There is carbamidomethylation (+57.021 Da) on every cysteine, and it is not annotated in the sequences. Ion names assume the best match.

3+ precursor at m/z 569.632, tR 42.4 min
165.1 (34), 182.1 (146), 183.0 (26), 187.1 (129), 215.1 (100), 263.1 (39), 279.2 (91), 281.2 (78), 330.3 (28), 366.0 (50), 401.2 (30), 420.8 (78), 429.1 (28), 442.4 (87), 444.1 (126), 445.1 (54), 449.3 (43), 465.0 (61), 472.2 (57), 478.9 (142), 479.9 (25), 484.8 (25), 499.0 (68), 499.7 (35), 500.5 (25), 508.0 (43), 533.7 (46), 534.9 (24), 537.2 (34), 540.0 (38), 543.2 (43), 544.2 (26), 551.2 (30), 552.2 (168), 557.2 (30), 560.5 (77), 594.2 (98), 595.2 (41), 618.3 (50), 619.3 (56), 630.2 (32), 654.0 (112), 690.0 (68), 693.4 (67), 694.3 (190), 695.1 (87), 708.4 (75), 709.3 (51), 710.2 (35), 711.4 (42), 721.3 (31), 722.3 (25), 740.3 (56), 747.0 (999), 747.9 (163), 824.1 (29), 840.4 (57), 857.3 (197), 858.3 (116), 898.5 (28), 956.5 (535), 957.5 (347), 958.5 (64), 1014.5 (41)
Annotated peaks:
594.2 → y5
693.4 → y6
654.0 → y11++
747.0 → y13++
215.1 → b2
330.3 → b3
401.2 → b4
472.2 → b5
1014.5 → b9
187.1 → a2
595.2 → y5 iso1
First choice: DVDAAYMNK[+6.0201]VELQAK[+6.0201]
Certainty: almost certain, 98%
Elemental formula: C61[13C]12H119N19O25S | Monoisotopic mass: 1705.8748 Da | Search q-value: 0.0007 | Order taken from the database: D1-V2, Y6-K9, E11-K15

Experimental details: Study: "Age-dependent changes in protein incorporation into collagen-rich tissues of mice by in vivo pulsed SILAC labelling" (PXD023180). Derived from Mus musculus. Sample conditions: treatment: pulsed SILAC heavy lysine diet. For digestion, trypsin was used. The experiment used CID for fragmentation. Fragments were measured at unit resolution, so match them within 0.5 m/z.